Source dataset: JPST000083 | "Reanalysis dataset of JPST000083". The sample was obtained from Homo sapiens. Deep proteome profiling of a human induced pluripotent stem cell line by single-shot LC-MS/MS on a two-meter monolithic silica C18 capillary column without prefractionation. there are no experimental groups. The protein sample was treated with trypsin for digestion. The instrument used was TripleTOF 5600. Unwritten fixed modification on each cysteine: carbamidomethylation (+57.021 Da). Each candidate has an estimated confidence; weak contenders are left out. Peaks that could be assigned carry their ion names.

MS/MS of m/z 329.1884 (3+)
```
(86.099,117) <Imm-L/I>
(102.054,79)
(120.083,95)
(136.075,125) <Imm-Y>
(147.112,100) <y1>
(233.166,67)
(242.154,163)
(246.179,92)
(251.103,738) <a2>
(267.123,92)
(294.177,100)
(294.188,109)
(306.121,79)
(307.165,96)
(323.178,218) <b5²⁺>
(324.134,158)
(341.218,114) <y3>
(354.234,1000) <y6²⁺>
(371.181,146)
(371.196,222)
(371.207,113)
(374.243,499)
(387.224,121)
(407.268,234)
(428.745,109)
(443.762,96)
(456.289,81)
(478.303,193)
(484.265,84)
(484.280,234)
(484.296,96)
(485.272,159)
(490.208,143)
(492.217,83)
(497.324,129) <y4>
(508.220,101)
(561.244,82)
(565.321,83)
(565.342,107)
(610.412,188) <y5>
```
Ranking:
1) DYPLRPPK (strong)
Modified residues: none; Formula: C46H72N12O12; Bond coverage: 5 of 7; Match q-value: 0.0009; Protein: Ubiquitin-conjugating enzyme E2 G1 (UBE2G1, P62253); Residues: 64-71; Observed mass: 984.543 Da; Order not shown by the fragments: D1-Y2